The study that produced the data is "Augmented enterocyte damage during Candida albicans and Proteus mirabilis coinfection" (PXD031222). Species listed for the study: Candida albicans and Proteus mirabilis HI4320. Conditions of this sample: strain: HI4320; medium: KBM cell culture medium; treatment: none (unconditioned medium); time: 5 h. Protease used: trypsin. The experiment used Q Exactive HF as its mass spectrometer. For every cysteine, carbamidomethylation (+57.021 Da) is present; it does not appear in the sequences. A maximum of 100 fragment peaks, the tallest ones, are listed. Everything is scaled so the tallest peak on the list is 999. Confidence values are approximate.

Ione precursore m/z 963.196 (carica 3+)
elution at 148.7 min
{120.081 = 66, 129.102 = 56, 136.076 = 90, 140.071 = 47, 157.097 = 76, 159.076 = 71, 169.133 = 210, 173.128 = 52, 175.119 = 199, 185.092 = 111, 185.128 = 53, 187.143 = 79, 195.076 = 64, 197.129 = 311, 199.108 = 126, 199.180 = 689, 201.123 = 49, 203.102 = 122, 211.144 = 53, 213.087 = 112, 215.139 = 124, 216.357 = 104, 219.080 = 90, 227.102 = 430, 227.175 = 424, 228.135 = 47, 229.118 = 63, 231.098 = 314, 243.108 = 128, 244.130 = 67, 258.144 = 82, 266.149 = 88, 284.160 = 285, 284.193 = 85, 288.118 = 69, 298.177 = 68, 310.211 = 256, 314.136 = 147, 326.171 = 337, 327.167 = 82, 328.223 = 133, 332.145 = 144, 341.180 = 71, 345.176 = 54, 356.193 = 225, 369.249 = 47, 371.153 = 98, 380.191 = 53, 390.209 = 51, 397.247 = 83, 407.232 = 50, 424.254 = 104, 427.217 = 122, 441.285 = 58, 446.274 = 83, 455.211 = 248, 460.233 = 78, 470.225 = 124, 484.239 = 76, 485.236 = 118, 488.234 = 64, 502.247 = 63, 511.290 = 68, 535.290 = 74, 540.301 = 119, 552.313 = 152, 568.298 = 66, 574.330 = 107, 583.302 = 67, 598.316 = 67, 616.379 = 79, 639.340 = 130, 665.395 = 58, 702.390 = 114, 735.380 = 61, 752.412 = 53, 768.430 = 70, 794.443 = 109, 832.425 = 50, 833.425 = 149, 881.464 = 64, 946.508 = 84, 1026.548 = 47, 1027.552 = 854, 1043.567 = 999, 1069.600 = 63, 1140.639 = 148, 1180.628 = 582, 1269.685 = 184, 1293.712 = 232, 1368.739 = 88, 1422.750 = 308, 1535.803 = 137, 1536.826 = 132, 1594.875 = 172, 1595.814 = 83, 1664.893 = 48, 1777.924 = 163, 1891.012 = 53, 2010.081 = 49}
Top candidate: IITETGVSPVINQIEIHPLMQQASLR 99%
Modifications: none; Elemental formula: C127H215N35O39S; Bonds covered: 15 of 25; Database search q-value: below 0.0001; Organism: Proteus mirabilis; Measured neutral mass: 2886.566 Da
Assignments:
m/z 175.119: y1
m/z 199.180: a2
m/z 227.175: b2
m/z 244.130: int(GVS)
m/z 258.144: int(TGV)
m/z 266.149: int(VSP-H2O)
m/z 284.160: int(VSP)
m/z 288.118: int(ETG)
m/z 310.211: b3-H2O
m/z 314.136: int(TET-H2O)
m/z 328.223: b3
m/z 332.145: int(TET)
m/z 341.180: int(GVSP)
m/z 345.176: int(TGVS)
m/z 356.193: int(INQ)
m/z 380.191: int(EIH)
m/z 397.247: int(SPVI)
m/z 424.254: int(PVIN)
m/z 446.274: y4
m/z 485.236: int(NQIE)
m/z 540.301: b5-H2O
m/z 552.313: int(PVINQ)
m/z 574.330: y5
m/z 665.395: int(PVINQI)
m/z 702.390: y6
m/z 768.430: y13 2+
m/z 833.425: y7
m/z 946.508: y8
m/z 1026.548: y9-NH3
m/z 1043.567: y9
m/z 1180.628: y10
m/z 1293.712: y11
m/z 1422.750: y12
m/z 1594.875: b15
m/z 1777.924: y15
m/z 1891.012: y16
Probable second peptide in the scan: MSIPEVELPNAELISQR, 2+, precursor 963.50. Ions: b2 219.080, y3 390.209, y5 616.379, y9 1027.552, y10 1140.639, y11 1269.685